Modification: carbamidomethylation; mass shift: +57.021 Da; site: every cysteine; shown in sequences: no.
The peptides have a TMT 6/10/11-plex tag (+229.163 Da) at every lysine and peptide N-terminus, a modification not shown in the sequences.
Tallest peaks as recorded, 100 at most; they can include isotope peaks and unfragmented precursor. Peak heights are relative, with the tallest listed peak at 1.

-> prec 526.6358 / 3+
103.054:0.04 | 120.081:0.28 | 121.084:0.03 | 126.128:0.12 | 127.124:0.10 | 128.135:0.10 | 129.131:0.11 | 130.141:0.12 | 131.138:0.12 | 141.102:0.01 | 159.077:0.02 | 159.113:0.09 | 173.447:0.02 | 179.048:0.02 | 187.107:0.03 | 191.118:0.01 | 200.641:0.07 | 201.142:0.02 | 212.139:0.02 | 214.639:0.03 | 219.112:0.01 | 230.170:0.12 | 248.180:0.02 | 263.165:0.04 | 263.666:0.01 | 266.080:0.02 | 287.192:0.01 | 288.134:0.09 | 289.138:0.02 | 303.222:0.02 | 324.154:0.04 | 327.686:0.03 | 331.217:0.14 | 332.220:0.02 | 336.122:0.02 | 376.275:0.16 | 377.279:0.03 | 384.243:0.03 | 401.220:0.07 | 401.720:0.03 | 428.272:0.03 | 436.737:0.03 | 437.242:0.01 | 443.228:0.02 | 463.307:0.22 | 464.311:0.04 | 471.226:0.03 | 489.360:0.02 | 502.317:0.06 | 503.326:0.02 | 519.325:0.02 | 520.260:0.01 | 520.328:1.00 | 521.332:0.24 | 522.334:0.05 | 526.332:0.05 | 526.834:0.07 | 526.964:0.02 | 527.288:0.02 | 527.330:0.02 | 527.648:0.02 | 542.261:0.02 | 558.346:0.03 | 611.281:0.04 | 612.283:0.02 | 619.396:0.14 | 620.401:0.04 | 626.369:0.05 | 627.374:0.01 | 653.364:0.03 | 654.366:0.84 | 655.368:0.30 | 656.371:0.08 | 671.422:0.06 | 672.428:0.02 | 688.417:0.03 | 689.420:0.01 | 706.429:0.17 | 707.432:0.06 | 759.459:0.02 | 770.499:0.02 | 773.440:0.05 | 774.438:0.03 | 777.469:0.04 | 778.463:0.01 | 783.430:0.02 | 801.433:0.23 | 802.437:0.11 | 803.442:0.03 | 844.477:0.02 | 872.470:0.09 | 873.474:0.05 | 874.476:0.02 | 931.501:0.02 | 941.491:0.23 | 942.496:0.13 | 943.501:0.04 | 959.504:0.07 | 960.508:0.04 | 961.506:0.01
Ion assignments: 376.275 -> y1 +K, 463.307 -> y2 +S, 520.328 -> y3 +G, 619.396 -> y4 +V, 706.429 -> y5 +S, 777.469 -> y6 +A, 331.217 -> b1 +T, 428.272 -> b2 +P, 654.366 -> b4 +PE, 801.433 -> b5 +F, 872.470 -> b6 +A, 959.504 -> b7 +S, 502.317 -> y3-H2O, 688.417 -> y5-H2O, 759.459 -> y6-H2O, 783.430 -> b5-H2O, 941.491 -> b7-H2O, 303.222 -> a1, 626.369 -> a4, 773.440 -> a5, 844.477 -> a6, 931.501 -> a7, 159.077 -> int(AS), 159.113 -> int(SV-CO), 187.107 -> int(SV), 191.118 -> int(FA-CO), 219.112 -> int(FA), 324.154 -> int(PPE), 471.226 -> int(PPEF), 542.261 -> int(PPEFA), 120.081 -> imm F, 230.170 -> tag ion, 126.128 -> tag reporter, 127.124 -> tag reporter, 128.135 -> tag reporter, 129.131 -> tag reporter, 130.141 -> tag reporter, 131.138 -> tag reporter, 121.084 -> imm F isotope, 332.220 -> b1 isotope, 377.279 -> y1 isotope, 464.311 -> y2 isotope, 521.332 -> y3 isotope, 522.334 -> y3 2nd isotope, 620.401 -> y4 isotope, 627.374 -> a4 isotope, 655.368 -> b4 isotope, 656.371 -> b4 2nd isotope, 689.420 -> y5-H2O isotope, 707.432 -> y5 isotope, 774.438 -> a5 isotope, 802.437 -> b5 isotope, 803.442 -> b5 2nd isotope, 873.474 -> b6 isotope, 874.476 -> b6 2nd isotope, 942.496 -> b7-H2O isotope, 943.501 -> b7-H2O 2nd isotope, 960.508 -> b7 isotope, 961.506 -> b7 2nd isotope
Match: TPPEFASVGSK
Confidence: 99%
PTMs: only the fixed ones
Elemental formula: C66[13C]8H118N14[15N]2O21
Matched intensity: 84%
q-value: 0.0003
Measured neutral mass: 1576.886 Da
Residues whose order the peaks leave open: P3-E4

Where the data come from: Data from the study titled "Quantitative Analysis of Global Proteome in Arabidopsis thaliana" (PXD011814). The biological material was derived from Arabidopsis thaliana. Quantitative proteomics of Arabidopsis thaliana seedlings comparing the gr1 mutant with wild type. Samples were TMT 6-plex labelled, pooled and fractionated by high pH reverse-phase HPLC, so each run is one fraction of the mixed sample. Conditions of this sample: material: seedling. For digestion, trypsin was used. MS instrument: Q Exactive | fragmentation: HCD.